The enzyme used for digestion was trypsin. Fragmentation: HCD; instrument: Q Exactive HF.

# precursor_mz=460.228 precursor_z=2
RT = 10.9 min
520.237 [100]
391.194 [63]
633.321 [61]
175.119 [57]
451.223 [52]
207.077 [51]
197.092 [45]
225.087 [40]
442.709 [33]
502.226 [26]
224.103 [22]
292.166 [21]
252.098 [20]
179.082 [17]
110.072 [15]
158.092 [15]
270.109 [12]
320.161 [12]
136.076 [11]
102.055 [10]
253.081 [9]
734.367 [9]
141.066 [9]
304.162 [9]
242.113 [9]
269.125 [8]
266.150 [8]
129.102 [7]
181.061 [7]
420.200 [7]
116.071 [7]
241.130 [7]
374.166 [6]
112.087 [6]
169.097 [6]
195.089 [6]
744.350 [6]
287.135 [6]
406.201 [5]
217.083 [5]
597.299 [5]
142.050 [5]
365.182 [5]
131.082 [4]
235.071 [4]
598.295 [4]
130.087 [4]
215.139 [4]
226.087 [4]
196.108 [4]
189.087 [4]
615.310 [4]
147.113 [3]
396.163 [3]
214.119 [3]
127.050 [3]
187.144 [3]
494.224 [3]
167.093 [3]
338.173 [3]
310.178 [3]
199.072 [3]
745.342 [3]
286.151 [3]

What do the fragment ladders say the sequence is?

The neutral mass is 918.441 Da for the 2+ precursor at m/z 460.228.

y ladder from the C-terminus, baseline water + proton = 19.018:
y1 175.119: +156.101 = R
y2 304.162: +129.043 = E
y3 391.194: +87.032 = S
y4 520.237: +129.043 = E
y5 633.321: +113.084 = L/I
y6 734.367: +101.046 = T
From: last y ion; to: whole peptide (MH+); difference: 185.08 = Q with the terminal +57.02

b ladder from the N-terminus, baseline proton = 1.007:
b? 287.135: +286.128 = residues left unassigned
b? 745.342: +458.207 = residues left unassigned
Last b ion to MH+ minus water: 156.10 = R

The matched peptide reads [Carbamidomethyl]-QTLESER and has a calculated mass of 918.441 Da. The masses do not tell L from I, so that choice is not read from the ladders.

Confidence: 0.90
Explained peaks: y4 = 520.237; y3 = 391.194; y5 = 633.321; y1 = 175.119; prec-H2O^2+ = 451.223; y4-H2O = 502.226; a1 = 158.092; b2-NH3 = 270.109; imm(E) = 102.055; y6 = 734.367; y2 = 304.162; b2-H2O = 269.125; y3-NH3 = 374.166; imm(R-NH3) = 112.087; b2 = 287.135; internal ES = 217.083; internal TL = 215.139; internal ES-CO = 189.087; y5-H2O = 615.310; internal TL-CO = 187.144; internal ES-H2O = 199.072; b6 = 745.342; y2-H2O = 286.151